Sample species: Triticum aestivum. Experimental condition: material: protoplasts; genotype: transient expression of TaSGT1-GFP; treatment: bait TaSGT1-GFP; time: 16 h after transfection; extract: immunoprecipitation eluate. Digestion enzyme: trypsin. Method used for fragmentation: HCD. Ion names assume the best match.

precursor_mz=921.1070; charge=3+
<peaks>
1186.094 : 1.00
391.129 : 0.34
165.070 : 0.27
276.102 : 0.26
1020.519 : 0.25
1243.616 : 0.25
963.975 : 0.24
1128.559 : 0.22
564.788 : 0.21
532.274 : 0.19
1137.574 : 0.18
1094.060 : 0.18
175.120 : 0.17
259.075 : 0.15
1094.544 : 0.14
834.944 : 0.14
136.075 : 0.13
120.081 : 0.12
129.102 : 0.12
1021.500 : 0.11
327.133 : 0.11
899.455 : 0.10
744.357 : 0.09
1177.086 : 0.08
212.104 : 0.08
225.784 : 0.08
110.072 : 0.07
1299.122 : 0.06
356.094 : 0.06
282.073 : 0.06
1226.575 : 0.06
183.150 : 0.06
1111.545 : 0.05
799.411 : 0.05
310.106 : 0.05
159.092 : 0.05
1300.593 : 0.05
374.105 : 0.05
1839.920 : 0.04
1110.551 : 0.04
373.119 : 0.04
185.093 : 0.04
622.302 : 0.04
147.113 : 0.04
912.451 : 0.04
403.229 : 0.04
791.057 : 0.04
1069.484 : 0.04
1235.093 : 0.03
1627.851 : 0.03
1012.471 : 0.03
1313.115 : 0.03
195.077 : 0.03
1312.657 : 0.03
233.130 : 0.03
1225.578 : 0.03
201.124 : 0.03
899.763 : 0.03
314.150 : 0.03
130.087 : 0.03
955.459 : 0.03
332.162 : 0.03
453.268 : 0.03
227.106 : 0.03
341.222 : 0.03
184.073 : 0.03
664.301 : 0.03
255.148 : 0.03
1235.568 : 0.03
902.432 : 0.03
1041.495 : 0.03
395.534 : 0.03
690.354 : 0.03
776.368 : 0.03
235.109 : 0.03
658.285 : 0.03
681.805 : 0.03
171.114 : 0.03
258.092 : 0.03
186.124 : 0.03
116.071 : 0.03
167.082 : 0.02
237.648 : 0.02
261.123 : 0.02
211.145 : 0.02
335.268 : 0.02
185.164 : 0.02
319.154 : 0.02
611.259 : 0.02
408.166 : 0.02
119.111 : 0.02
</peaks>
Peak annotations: 120.081 (imm(F)); 167.082 (int. PS-H2O); 175.120 (y1); 185.093 (int. PS); 212.104 (b2-CH4SO); 235.109 (int. SF); 258.092 (b2-H2O); 259.075 (b2-NH3); 276.102 (b2); 314.150 (int. PSF-H2O); 327.133 (b3-CH4SO); 332.162 (int. PSF); 373.119 (b3-H2O); 374.105 (b3-NH3); 391.129 (b3); 403.229 (y3); 532.274 (y4); 564.788 (y9^2); 622.302 (y10^2); 658.285 (b6-CH4SO); 744.357 (y6); 799.411 (y13^2); 899.455 (y15^2); 955.459 (y16-NH3^2); 963.975 (y16^2); 1012.471 (y8-NH3); 1020.519 (y17^2); 1094.060 (y18^2); 1110.551 (y9-H2O); 1111.545 (y9-NH3); 1128.559 (y9); 1137.574 (y19^2); 1177.086 (y20-H2O^2); 1186.094 (y20^2); 1225.578 (y10-H2O); 1226.575 (y10-NH3); 1235.093 (y21-NH3^2); 1299.122 (y22-NH3^2)
Peptide: M[Oxidation]QDPSFIEEAQLIDVREPDEVER
Chance of being right: 99%
Molecular formula: C117H185N31O44S
Calculated monoisotopic mass: 2760.2912 Da
Precursor error: +2.9 ppm
Matched intensity: 63%
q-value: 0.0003
Precursor neutral mass: 2760.299 Da
Order not fixed by the main ion series: M1-Q2, E9-A10, Q11-I13, V15-E17, P18-D19, V21-E22